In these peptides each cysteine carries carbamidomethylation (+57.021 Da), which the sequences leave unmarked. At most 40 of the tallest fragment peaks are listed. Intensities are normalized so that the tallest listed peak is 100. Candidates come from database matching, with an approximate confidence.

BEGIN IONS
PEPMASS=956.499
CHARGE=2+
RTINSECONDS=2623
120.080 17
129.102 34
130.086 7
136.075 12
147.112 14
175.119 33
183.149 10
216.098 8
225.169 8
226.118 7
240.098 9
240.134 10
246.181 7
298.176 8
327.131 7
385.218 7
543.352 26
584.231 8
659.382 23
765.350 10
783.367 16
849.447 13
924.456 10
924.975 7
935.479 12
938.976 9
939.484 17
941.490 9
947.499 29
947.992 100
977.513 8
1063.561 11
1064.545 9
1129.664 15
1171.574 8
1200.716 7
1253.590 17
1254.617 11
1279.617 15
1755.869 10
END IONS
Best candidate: RLSYISEGAFEGLSNLR - 90%
Formula: C84H134N24O27
Share of listed intensity explained: 48%
Cleavages seen: 6 of 16
Stretches of unproven order: L2-I5, S6-E7, G8-A9, F10-E11, G12-L16
Peak annotations: y1+ +R (175.119), y6+ (659.382), y8+ +FE (935.479), y10+ +GA (1063.561), y12+ +SE (1279.617), y16+ (1755.869), b7+ (849.447), b9+ +GA (977.513), y3-NH3+ (385.218), precursor-H2O++ (947.499), precursor-NH3++ (947.992), imm(F) (120.080), imm(Y) (136.075)

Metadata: Conditions of this sample: run type: standard. These are HCD spectra. The sample consists of synthetic peptides.